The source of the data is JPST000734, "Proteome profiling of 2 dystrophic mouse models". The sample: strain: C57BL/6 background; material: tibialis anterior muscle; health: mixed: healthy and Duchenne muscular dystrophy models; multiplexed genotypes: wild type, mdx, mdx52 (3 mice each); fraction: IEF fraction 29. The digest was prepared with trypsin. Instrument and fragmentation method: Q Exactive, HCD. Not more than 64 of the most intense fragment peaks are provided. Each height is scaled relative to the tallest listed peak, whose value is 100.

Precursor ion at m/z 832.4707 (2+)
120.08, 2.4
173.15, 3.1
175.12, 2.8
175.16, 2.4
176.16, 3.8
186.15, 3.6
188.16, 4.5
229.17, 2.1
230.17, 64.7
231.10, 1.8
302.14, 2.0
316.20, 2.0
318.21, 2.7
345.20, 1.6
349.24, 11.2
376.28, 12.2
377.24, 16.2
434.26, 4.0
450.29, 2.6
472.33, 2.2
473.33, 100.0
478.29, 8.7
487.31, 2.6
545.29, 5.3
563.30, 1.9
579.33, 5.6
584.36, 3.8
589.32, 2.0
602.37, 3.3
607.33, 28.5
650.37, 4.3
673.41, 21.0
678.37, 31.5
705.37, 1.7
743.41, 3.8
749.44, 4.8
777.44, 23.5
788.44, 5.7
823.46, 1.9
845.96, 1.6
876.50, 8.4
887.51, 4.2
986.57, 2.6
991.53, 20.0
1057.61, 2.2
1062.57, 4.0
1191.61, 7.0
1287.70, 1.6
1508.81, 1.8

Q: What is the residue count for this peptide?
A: Residue count: 11.

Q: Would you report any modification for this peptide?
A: Yes - a TMT 6/10/11-plex tag on the N-terminus and a TMT 6/10/11-plex tag on K11.

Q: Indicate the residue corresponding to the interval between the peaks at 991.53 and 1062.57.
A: The gap comes to 71.04. The residue that fits is alanine (A), residue mass 71.04.

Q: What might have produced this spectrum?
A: (tmt)-FTEAVVDAEPK(tmt)
How sure: 99%
Runners-up: none found

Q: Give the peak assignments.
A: {"120.08": "immonium F", "230.17": "whole tag", "231.10": "int. TE", "302.14": "int. TEA", "349.24": "a1", "376.28": "y1", "377.24": "b1", "450.29": "a2", "473.33": "y2", "478.29": "b2", "579.33": "a3", "584.36": "y3-H2O", "589.32": "b3-H2O", "602.37": "y3", "607.33": "b3", "650.37": "a4", "673.41": "y4", "678.37": "b4", "749.44": "a5", "777.44": "b5", "788.44": "y5", "823.46": "prec-H2O++", "876.50": "b6", "887.51": "y6", "986.57": "y7", "991.53": "b7", "1057.61": "y8", "1062.57": "b8", "1191.61": "b9", "1287.70": "y10"}

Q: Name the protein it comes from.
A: ABI family member 3 binding protein (Abi3bp, A0A338P6S8), residues 81 to 91.

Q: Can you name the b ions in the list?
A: b1, b2, b3, b4, b5, b6, b7, b8 and b9.